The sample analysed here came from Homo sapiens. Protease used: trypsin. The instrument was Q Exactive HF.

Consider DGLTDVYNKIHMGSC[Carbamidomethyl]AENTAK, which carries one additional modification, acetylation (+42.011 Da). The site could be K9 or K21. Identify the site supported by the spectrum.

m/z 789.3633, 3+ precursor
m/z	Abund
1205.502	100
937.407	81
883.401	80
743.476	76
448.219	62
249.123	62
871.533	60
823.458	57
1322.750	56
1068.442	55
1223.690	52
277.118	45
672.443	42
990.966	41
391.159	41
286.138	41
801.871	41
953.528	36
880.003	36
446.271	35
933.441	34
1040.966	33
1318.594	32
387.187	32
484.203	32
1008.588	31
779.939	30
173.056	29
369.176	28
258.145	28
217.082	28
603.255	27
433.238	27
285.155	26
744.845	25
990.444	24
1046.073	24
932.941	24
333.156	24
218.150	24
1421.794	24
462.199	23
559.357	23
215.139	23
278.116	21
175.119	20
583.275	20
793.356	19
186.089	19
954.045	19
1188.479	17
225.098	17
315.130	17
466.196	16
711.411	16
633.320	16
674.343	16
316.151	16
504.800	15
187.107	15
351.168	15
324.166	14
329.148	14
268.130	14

A modification at K9 accounts for y10+ at 1068.442, y11+ at 1205.502 and y12+ at 1318.594, whereas one at K21 does not. Result: site K9, DGLTDVYNK[Acetyl]IHMGSC[Carbamidomethyl]AENTAK.

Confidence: confident
Ion assignments:
  218.150 y2+
  433.238 y4+
  633.320 y6+
  793.356 y7+
  937.407 y9+
  1068.442 y10+
  1205.502 y11+
  603.255 y11++
  1318.594 y12+
  744.845 y13++
  801.871 y14++
  883.401 y15++
  932.941 y16++
  990.444 y17++
  1040.966 y18++
  173.056 b2+
  286.138 b3+
  387.187 b4+
  1188.479 y11-NH3+
  268.130 b3-H2O+
  369.176 b4-H2O+
  484.203 b5-H2O+
  583.275 b6-H2O+
  258.145 a3+
  215.139 LT internal
  217.082 TD internal
  278.116 YN internal
  285.155 NK[Acetyl] internal
  315.130 AEN internal
  316.151 TDV internal
  448.219 YNK[Acetyl] internal
  933.441 y16++ isotope